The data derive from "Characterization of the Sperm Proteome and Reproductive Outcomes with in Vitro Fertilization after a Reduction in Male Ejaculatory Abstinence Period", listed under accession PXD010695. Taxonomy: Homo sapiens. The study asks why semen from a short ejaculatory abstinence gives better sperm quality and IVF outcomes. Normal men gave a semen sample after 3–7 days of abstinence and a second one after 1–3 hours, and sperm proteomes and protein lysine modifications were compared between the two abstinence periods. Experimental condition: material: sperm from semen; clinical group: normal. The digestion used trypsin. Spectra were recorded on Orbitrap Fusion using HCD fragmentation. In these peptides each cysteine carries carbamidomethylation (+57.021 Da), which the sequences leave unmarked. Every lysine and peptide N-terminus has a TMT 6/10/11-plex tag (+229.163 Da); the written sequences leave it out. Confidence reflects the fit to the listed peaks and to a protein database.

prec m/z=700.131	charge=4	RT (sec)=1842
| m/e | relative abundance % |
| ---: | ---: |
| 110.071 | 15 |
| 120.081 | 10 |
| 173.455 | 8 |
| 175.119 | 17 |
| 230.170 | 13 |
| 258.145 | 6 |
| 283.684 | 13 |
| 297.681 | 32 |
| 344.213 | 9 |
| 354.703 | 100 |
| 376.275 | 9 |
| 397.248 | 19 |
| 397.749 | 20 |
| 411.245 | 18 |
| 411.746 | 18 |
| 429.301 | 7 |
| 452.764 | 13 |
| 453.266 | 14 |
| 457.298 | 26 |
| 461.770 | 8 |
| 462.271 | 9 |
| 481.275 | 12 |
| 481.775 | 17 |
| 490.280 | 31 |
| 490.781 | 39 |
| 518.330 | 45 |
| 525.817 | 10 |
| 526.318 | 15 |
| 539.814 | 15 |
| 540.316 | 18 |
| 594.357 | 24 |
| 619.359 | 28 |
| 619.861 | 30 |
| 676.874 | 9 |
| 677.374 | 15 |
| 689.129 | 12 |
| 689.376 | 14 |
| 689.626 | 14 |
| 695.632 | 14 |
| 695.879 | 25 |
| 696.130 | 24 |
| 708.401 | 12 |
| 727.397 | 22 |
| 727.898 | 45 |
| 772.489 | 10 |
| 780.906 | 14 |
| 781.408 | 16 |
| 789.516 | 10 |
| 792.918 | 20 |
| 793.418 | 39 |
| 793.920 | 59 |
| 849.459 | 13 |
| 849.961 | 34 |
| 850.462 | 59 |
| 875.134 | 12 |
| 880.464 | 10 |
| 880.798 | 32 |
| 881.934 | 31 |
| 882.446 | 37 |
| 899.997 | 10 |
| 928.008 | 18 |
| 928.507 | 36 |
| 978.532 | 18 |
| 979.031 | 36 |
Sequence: no confident match